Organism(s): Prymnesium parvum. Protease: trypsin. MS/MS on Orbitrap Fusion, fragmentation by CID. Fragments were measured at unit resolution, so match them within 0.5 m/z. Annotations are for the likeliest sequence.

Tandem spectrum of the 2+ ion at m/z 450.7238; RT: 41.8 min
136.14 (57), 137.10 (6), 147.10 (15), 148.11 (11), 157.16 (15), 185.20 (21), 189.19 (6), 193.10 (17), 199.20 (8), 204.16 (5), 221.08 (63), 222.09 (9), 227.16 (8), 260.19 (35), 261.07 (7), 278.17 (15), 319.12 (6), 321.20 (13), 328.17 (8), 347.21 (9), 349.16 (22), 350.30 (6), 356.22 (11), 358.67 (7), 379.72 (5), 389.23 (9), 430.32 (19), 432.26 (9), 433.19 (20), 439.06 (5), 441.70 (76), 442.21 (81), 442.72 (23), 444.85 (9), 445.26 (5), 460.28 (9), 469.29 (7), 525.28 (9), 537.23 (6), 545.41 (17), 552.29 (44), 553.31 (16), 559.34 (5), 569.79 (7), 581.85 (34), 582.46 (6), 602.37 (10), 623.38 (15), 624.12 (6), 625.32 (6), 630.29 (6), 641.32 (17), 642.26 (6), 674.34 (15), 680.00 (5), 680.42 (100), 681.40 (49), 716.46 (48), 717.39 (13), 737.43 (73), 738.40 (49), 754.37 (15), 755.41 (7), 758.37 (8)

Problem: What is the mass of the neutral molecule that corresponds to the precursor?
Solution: 899.433 Da; that is (m/z − 1.00728) times 2.

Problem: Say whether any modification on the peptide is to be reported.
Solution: No.

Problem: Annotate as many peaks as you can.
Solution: 147.10 = y(1) +K, 260.19 = y(2) +L, 389.23 = y(3) +E, 552.29 = y(4) +Y, 623.38 = y(5) +A, 680.42 = y(6) +G, 737.43 = y(7) +G, 221.08 = b(2) +YG, 278.17 = b(3) +G, 349.16 = b(4) +A, 641.32 = b(6) +YE, 754.37 = b(7) +L, 193.10 = a(2), 321.20 = a(4), 442.21 = parent-H2O^2, 350.30 = b(4) isotope, 553.31 = y(4) isotope, 642.26 = b(6) isotope, 681.40 = y(6) isotope, 755.41 = b(7) isotope

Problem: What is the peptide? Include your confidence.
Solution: YGGAYELK
Estimated probability: 0.99

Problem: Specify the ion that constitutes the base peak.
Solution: m/z 680.42 is identified as y(6), representing the last 6 residues (GAYELK), charge 1+.

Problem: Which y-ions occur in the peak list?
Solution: y1, y2, y3, y4, y5, y6 and y7.